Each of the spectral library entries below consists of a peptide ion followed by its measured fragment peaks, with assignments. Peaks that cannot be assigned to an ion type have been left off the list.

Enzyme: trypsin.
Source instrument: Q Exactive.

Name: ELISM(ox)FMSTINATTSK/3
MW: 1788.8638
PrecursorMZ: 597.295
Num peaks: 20
129.1025 61 y1-H2O+
130.0867 21 y1-NH3+
147.1129 34 y1+
215.1392 49 a2+
234.1455 15 y2+
243.1339 23 b2+
335.1932 25 y3+
338.2065 7 b3-H2O+
382.1436 20 internal SM(ox)F
425.2399 7 b4-H2O+
436.2385 31 y4+
507.2784 33 y5+
572.2754 18 b5-H2O+
604.2958 14 y6-NH3+
621.3201 100 y6+
719.3448 8 b6-H2O+
734.4056 30 y7+
737.3549 15 b6+
835.4496 22 y8+
922.4845 63 y9+
Conf.: 99%

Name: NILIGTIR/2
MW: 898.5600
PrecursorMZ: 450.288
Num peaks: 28
74.0607 2 Imm-T
86.0972 73 Imm-L/I
158.0923 2 y1-NH3+
175.1191 13 y1+
187.1442 3 internal TI-CO
199.1807 9 internal IL-CO
200.1396 87 a2+
215.1393 2 internal TI
227.1754 3 internal IL
228.1346 26 b2+
254.1497 4 internal IGT-H2O
271.1764 5 y2-NH3+
272.1603 2 internal IGT
288.2036 2 y2+
323.2083 1 b3-H2O+
324.1913 1 b3-NH3+
341.2183 10 b3+
372.2243 1 y3-NH3+
385.2438 2 internal LIGT
389.2511 2 y3+
428.2622 2 y4-H2O+
429.2455 6 y4-NH3+
446.2725 33 y4+
542.3302 2 y5-NH3+
559.3558 52 y5+
654.4296 2 y6-H2O+
655.4152 4 y6-NH3+
672.4401 100 y6+
Conf.: 99%

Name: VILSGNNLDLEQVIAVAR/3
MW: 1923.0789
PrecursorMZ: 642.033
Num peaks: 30
158.0923 3 y1-NH3+
175.1190 20 y1+
183.1131 4 internal LS-H2O
185.1290 5 internal IA
185.1650 41 a2+
201.1233 10 internal LS
213.1600 26 b2+
215.1394 4 internal LE-CO
229.1186 7 internal LD
243.1349 6 internal LE
246.1564 9 y2+
284.1970 3 internal VIA
326.2448 6 b3+
345.2254 13 y3+
373.1477 4 internal SGNN
416.2618 51 y4+
529.3459 100 y5+
628.4153 64 y6+
681.3588 6 b7-NH3+
698.3831 11 b7+
739.4458 13 y7-NH3+
756.4738 64 y7+
885.5168 44 y8+
909.4745 7 b9-NH3+
926.4968 30 b9+
998.6038 12 y9+
1039.5813 4 b10+
1096.6060 4 y10-NH3+
1113.6265 49 y10+
1226.7061 5 y11+
Conf.: 99%

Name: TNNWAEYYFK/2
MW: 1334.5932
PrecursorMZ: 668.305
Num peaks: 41
120.0811 21 Imm-F
129.1025 29 y1-H2O+
130.0865 19 y1-NH3+
136.0759 31 Imm-Y
147.1129 34 y1+
159.0918 20 Imm-W
188.1031 7 a2+
198.0877 7 b2-H2O+
199.0714 19 b2-NH3+
201.0873 9 internal AE
216.0982 63 b2+
229.0935 5 internal NN
258.1238 3 internal WA
273.1343 13 internal NW-CO
276.1717 9 y2-H2O+
283.1444 7 internal YF-CO
293.1136 8 internal EY
294.1812 55 y2+
299.1400 8 internal YY-CO
301.1299 9 internal NW
311.1390 3 internal YF
312.1308 4 b3-H2O+
313.1143 9 b3-NH3+
327.1339 10 internal YY
330.1407 13 b3+
364.1505 26 internal AEY
372.1674 3 internal NWA
387.1672 8 internal WAE
438.1675 5 internal EYY-H2O
456.1776 5 internal EYY
457.2447 45 y3+
501.2109 9 internal NWAE
527.2153 9 internal AEYY
570.2330 3 b5-NH3+
620.3088 55 y4+
731.3387 9 y5-H2O+
749.3502 49 y5+
820.3896 100 y6+
1006.4709 32 y7+
1103.4775 4 y8-NH3+
1120.5084 23 y8+
Conf.: 99%